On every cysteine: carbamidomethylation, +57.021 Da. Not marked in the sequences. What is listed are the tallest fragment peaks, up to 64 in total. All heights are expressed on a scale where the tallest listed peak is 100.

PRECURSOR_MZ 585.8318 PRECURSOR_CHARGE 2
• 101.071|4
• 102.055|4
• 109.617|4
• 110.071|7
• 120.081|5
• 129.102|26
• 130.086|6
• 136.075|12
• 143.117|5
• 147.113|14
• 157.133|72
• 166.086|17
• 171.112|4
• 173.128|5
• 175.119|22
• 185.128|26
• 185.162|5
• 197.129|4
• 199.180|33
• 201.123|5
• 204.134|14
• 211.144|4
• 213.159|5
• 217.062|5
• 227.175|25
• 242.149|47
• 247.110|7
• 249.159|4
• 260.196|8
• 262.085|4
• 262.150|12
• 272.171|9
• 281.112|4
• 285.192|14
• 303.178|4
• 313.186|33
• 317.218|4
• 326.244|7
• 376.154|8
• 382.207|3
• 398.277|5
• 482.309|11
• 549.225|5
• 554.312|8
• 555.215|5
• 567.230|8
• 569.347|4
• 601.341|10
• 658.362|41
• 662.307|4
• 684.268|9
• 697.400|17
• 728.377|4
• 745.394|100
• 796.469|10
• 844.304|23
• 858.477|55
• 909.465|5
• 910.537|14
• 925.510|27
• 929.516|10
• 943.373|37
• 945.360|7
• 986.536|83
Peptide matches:
1) AIGALSGGQLQR: 99%
Precursor error: -2.2 ppm; Intensity explained: 54%; Bond coverage: 8 of 11; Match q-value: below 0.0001; Measured neutral mass: 1169.649 Da
Identified fragments: imm(Q) = 101.071, IG-28 internal = 143.117, a2 = 157.133, IG internal = 171.112, LS-28 internal = 173.128, y1 = 175.119, b2 = 185.128, LS internal = 201.123, b3 = 242.149, a4 = 285.192, y2 = 303.178, b4 = 313.186, y5 = 601.341, y6 = 658.362, y7 = 745.394, y8 = 858.477, y9 = 929.516, y10 = 986.536
Probable second peptide in the scan: VM[Oxidation]EVSQPPIR (2+, m/z 586.31): b2 = 247.110, b3 = 376.154, y4 = 482.309, y6 = 697.400, y7 = 796.469, y8 = 925.510

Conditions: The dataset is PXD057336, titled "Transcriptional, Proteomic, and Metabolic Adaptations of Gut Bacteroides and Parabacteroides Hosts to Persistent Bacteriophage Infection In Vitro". Cleaved with trypsin. Spectra were acquired by HCD fragmentation; the instrument was Orbitrap Exploris 480.